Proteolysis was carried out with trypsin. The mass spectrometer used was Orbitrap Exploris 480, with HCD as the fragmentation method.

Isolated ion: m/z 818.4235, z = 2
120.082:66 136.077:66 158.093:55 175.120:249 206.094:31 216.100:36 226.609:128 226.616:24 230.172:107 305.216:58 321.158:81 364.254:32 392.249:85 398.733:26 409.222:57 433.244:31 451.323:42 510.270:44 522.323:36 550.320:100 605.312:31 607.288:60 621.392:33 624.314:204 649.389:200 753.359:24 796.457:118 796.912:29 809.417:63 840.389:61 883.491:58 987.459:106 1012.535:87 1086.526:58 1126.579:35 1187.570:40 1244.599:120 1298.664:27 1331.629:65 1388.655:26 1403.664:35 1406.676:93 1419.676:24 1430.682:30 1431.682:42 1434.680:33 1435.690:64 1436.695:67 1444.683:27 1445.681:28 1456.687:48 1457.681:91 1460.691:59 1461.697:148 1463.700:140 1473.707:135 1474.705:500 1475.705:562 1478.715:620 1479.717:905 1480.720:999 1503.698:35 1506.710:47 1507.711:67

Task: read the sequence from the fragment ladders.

The precursor's neutral mass is 1634.832 Da, given m/z 818.4235 and charge 2+.

y series (read from the C-terminus; start 19.018, water plus a proton):
y1 175.120: +156.102 = R
y3 409.222: +234.102 = perhaps A + Y, or F + S, or H + P (order unknown)
y4 510.270: +101.048 = T
y5 624.314: +114.044 = N
y6 753.359: +129.045 = E
y7 840.389: +87.030 = S
y8 987.459: +147.070 = F
y9 1086.526: +99.067 = V
y10 1187.570: +101.044 = T
y11 1244.599: +57.029 = G
From the final y ion to the full peptide (MH+): 391.24 = S with the terminal +304.21

b-ion series, N-terminus onward, starting at 1.007 (a proton):
b1 392.249: +391.242 = S with the terminal +304.21
b3 550.320: +158.071 = perhaps A + S, or G + T (order unknown)
b4 649.389: +99.069 = V
b5 796.457: +147.068 = F
b6 883.491: +87.034 = S
b7 1012.535: +129.044 = E
b8 1126.579: +114.044 = N
b10 1298.664: +172.085 = perhaps A + T (order unknown)
Gap from the last b ion to MH+ - H2O: 319.17 = perhaps R + Y (order unknown)

The complement of y 409.222 lies 71.04 from b 1298.664: A
The complement of y 175.120 lies 163.06 from b 1298.664: Y

Calculated mass 1634.822 Da; matched peptide (tmtpro)-SGTVFSENTAYR.

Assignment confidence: 99%
Peak assignments:
175.120 y(1)
409.222 y(3)
510.270 y(4)
624.314 y(5)
753.359 y(6)
840.389 y(7)
987.459 y(8)
1086.526 y(9)
1187.570 y(10)
1244.599 y(11)
392.249 b(1)
550.320 b(3)
649.389 b(4)
796.457 b(5)
883.491 b(6)
1012.535 b(7)
1126.579 b(8)
1298.664 b(10)
158.093 y(1)-NH3
321.158 y(2)-NH3
607.288 y(5)-NH3
364.254 a(1)
522.323 a(3)
621.392 a(4)
809.417 precursor-H2O^2
120.082 immonium F
136.077 immonium Y
305.216 intact tag